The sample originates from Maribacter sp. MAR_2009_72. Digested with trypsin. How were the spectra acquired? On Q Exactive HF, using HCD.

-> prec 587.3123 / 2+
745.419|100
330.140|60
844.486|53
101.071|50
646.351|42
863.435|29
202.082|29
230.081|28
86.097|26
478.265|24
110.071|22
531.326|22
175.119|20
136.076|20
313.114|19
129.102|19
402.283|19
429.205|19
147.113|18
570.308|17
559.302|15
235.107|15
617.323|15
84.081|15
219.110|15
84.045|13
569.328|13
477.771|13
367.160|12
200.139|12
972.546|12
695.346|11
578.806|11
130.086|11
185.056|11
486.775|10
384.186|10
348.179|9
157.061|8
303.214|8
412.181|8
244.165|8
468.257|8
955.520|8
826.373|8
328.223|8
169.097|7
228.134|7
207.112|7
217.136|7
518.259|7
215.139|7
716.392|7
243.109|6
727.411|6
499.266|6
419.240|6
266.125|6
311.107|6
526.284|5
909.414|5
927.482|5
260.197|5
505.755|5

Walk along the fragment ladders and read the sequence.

From precursor m/z 587.3123 and charge 2+, the neutral mass comes to 1172.610 Da.

The y ladder begins at 19.018 (water plus a proton) and is read from the C-terminus:
y1 147.113: +128.095 = K
y2 303.214: +156.101 = R
y3 402.283: +99.069 = V
y4 531.326: +129.043 = E
y5 646.351: +115.025 = D
y6 745.419: +99.068 = V
y7 844.486: +99.067 = V
y8 972.546: +128.060 = Q
From the final y ion to the full peptide (MH+): 201.07 = possibly N + S

b-ion ladder, read starting at the N-terminus, from a single proton (1.007):
b2 202.082: +201.075 = possibly N + S
b3 330.140: +128.058 = Q
b4 429.205: +99.065 = V

Result: (201.075 Da)QVVDEVRK, incomplete where a mass is shown.

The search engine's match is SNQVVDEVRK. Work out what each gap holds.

201.075 = SN (calculated 201.075)
Peptide mass: 1172.615 Da (calculated).

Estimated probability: 0.99
Labelled peaks:
147.113: y1+
303.214: y2+
402.283: y3+
531.326: y4+
646.351: y5+
745.419: y6+
844.486: y7+
972.546: y8+
486.775: y8++
202.082: b2+
330.140: b3+
429.205: b4+
129.102: y1-H2O+
130.086: y1-NH3+
727.411: y6-H2O+
955.520: y8-NH3+
477.771: y8-H2O++
478.265: y8-NH3++
185.056: b2-NH3+
313.114: b3-NH3+
412.181: b4-NH3+
505.755: b9-NH3++
578.806: prec-NH3++
200.139: QV-CO internal
228.134: QV internal
243.109: NQ internal
84.045: imm. E-H2O
84.081: imm. K-NH3
101.071: imm. Q